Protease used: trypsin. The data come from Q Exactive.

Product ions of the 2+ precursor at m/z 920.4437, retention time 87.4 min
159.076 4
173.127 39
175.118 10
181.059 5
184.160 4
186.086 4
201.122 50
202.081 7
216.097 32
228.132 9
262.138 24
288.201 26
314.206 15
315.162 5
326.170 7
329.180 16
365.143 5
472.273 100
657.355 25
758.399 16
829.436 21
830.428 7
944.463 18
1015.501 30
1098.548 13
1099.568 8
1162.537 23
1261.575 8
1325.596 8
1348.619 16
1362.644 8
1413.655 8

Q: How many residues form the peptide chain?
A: 17 residues.

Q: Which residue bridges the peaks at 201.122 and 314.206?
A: With a residue mass of 113.084, leucine or isoleucine (L/I) matches the gap of 113.084.

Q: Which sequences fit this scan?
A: SLLNSYM[+15.9949]ADATGQPLDK [confident, 99%]

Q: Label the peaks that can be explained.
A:
m/z 262.14: y2
m/z 472.27: y4
m/z 657.36: y6
m/z 758.40: y7
m/z 829.44: y8
m/z 944.46: y9
m/z 1015.50: y10
m/z 1162.54: y11
m/z 1325.60: y12
m/z 201.12: b2
m/z 314.21: b3
m/z 173.13: a2
m/z 159.08: int TG
m/z 186.09: int GQ
m/z 202.08: int NS
m/z 228.13: int LN
m/z 315.16: int LNS
m/z 326.17: int PLD
m/z 365.14: int NSY

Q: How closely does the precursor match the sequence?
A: The computed m/z is 920.4433; the error is therefore +0.4 ppm.